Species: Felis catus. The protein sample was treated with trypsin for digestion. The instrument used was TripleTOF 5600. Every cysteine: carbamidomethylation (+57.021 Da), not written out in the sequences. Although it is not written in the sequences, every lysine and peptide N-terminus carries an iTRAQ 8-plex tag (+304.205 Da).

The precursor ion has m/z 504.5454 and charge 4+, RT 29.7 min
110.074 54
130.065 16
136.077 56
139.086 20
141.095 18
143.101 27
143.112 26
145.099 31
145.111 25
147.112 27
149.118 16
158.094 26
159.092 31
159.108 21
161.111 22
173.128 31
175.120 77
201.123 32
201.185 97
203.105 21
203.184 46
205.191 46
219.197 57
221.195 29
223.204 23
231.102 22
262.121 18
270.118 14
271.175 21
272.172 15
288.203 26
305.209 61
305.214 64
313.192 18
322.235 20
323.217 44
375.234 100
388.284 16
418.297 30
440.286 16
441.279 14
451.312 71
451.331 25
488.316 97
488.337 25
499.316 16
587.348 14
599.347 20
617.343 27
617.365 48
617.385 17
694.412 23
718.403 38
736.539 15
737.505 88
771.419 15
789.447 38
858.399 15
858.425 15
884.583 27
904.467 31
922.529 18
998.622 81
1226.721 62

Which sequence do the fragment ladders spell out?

The 4+ precursor at m/z 504.5454 corresponds to a neutral mass of 2014.152 Da.

y ladder (C-terminus first), start = water + proton (19.018):
y1 175.120: +156.102 = R
y2 288.203: +113.083 = L/I
y3 375.234: +87.031 = S
y4 488.316: +113.082 = L/I
y5 617.365: +129.049 = E
y6 718.403: +101.038 = T
y7 789.447: +71.044 = A
y8 904.467: +115.020 = D
Final y -> MH+: 1110.69 = a gap that this step does not resolve

b series, N-terminal end first, starting from the mass of a proton (1.007):
b1 737.505: +736.498 = K(+304.21) with the terminal +304.21
b2 884.583: +147.078 = F
b3 998.622: +114.039 = N
b5 1226.721: +228.099 = a gap consistent with D + L/I, or E + V, or M + P, or N + N

Given the precursor mass, the b ion at 998.622 and the y ion at 904.467 break bonds that are 113.08 apart: L/I

The peptide assignment is KFNLDATELSIR, for which the calculated mass is 2014.167 Da. Telling L from I takes more than these masses.

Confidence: almost certain, 99%
Identified fragments: 158.094 = y1-NH3 | 175.120 = y1 | 271.175 = y2-NH3 | 288.203 = y2 | 305.214 = cleaved tag | 375.234 = y3 | 488.316 = y4 | 599.347 = y5-H2O | 617.365 = y5 | 718.403 = y6 | 737.505 = b1 | 789.447 = y7 | 884.583 = b2 | 904.467 = y8 | 998.622 = b3 | 1226.721 = b5